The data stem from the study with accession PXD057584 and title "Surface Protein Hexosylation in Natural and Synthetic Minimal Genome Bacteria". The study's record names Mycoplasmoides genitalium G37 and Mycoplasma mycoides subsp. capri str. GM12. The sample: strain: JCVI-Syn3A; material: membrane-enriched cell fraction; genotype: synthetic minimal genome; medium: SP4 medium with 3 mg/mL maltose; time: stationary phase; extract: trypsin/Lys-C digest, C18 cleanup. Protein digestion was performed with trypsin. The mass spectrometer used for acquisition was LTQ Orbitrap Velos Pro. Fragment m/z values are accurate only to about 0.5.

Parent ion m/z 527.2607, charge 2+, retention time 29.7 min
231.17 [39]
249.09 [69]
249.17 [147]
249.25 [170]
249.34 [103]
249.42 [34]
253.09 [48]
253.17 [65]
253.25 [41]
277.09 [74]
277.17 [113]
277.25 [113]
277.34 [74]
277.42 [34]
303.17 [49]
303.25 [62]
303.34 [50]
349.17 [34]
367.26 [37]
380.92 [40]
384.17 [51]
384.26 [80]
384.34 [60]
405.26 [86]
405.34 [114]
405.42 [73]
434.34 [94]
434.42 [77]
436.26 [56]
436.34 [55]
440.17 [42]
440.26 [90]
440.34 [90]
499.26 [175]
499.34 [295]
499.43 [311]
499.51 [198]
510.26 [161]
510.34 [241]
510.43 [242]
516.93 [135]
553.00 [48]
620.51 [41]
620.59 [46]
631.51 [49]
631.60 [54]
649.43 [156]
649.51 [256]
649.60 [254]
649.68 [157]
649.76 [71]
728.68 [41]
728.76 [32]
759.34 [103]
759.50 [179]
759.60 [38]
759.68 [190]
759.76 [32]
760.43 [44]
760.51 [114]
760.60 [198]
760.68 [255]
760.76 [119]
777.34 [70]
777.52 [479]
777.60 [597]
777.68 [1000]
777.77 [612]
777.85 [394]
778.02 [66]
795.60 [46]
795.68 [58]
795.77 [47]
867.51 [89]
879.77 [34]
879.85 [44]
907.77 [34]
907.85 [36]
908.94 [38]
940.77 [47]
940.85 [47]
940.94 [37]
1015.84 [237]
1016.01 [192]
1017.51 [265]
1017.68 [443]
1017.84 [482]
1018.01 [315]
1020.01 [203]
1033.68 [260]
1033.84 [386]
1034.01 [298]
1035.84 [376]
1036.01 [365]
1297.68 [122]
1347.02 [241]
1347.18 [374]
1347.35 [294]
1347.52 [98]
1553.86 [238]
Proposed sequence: IYQNTMQR (0.70) / anything else (0.30)
Matched peaks:
- a2, 249.25
- b2, 277.25
- y2, 303.25
- b3, 405.34
- y3, 434.34
- b5, 620.59
- y5-18, 631.60
- y5, 649.51
- y6-18, 759.68
- y6-17, 760.68
- y6, 777.68
- b7, 879.85
- y7, 940.77